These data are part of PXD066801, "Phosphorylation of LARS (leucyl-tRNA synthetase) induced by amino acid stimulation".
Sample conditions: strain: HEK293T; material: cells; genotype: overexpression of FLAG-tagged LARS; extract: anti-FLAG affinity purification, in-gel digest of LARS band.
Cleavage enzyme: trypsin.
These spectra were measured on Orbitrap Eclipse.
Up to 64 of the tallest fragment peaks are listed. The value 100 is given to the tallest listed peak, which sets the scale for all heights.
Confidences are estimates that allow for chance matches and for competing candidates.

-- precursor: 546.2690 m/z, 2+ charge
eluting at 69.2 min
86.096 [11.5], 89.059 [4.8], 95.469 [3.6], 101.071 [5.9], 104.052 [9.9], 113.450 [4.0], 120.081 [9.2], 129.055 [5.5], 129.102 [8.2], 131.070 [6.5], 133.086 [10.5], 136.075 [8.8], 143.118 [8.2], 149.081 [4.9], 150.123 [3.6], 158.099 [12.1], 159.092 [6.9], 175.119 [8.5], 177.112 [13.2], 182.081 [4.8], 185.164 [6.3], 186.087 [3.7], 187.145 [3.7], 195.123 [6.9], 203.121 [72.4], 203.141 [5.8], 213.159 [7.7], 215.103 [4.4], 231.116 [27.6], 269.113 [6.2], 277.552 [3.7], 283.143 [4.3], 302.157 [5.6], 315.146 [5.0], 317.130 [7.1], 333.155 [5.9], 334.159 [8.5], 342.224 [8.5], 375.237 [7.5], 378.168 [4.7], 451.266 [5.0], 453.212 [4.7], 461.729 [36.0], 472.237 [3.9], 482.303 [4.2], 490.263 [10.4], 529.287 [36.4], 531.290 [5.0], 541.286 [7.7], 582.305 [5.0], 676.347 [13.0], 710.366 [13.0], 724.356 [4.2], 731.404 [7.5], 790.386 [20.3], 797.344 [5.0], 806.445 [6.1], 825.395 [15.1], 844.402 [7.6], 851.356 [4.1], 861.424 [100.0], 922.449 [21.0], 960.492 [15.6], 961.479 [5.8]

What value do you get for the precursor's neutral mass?
M = (m/z − 1.00728) × 2 = 1090.523 Da.

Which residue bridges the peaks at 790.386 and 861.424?
gap=71.038; residue=alanine (A); residue mass=71.037

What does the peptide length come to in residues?
9 residues long.

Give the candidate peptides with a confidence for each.
MVANWDSLR
Reliability: 0.99

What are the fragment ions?
  175.119 y1
  375.237 y3
  490.263 y4
  676.347 y5
  790.386 y6
  861.424 y7
  960.492 y8
  231.116 b2
  302.157 b3
  844.402 y7-NH3
  472.237 y8-NH3 2+
  203.121 a2
  186.087 internal-AN
  86.096 L/I immonium
  104.052 M immonium
  159.092 W immonium

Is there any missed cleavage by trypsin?
No.

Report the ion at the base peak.
You are looking at y7 at m/z 861.424, which corresponds to the last 7 residues (ANWDSLR), charge 1+.

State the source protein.
Leucine--tRNA ligase, cytoplasmic (LARS1, Q9P2J5), residues 777 to 785.

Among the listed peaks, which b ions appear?
b2 and b3.